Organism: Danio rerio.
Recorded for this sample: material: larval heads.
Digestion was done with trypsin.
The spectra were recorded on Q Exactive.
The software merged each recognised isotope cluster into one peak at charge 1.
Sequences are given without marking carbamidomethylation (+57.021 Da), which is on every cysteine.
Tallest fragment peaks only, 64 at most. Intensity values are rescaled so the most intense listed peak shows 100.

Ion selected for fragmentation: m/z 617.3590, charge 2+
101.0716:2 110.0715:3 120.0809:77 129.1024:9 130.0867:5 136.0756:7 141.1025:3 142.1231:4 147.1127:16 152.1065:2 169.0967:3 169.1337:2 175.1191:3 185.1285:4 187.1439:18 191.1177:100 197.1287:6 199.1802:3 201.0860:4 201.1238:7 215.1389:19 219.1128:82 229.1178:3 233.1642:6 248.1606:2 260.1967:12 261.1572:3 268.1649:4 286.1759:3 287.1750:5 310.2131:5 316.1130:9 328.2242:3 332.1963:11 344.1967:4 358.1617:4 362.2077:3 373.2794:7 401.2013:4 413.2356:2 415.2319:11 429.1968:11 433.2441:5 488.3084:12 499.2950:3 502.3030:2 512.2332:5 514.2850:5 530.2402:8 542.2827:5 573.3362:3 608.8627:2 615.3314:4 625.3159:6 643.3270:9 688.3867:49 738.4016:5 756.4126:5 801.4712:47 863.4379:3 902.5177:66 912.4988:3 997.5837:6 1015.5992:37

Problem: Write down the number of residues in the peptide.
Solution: 11 residues long.

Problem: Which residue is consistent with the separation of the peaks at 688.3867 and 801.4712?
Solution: Here the gap is 113.0845, a match for leucine or isoleucine (L/I) with its residue mass of 113.0841.

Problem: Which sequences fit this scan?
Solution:
  AFLTLAEDILK (99%)

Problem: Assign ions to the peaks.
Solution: 120.0809 is imm. F, 129.1024 is y1-H2O, 130.0867 is y1-NH3, 147.1127 is y1, 185.1285 is int(LA), 187.1439 is int(LT-CO), 191.1177 is a2, 197.1287 is int(LT-H2O), 201.0860 is int(AE), 201.1238 is int(DI-CO), 215.1389 is int(LT), 219.1128 is b2, 229.1178 is int(DI), 233.1642 is int(FL-CO), 260.1967 is y2, 261.1572 is int(FL), 268.1649 is int(TLA-H2O), 286.1759 is int(TLA), 310.2131 is int(LTL-H2O), 316.1130 is int(AED), 328.2242 is int(LTL), 332.1963 is b3, 344.1967 is int(FLT-H2O), 358.1617 is int(EDI), 362.2077 is int(FLT), 373.2794 is y3, 415.2319 is b4-H2O, 429.1968 is int(LAED), 433.2441 is b4, 488.3084 is y4, 499.2950 is y9-H2O(2+), 688.3867 is y6, 801.4712 is y7, 902.5177 is y8, 997.5837 is y9-H2O, 1015.5992 is y9

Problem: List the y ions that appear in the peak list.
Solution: y1, y2, y3, y4, y6, y7, y8 and y9.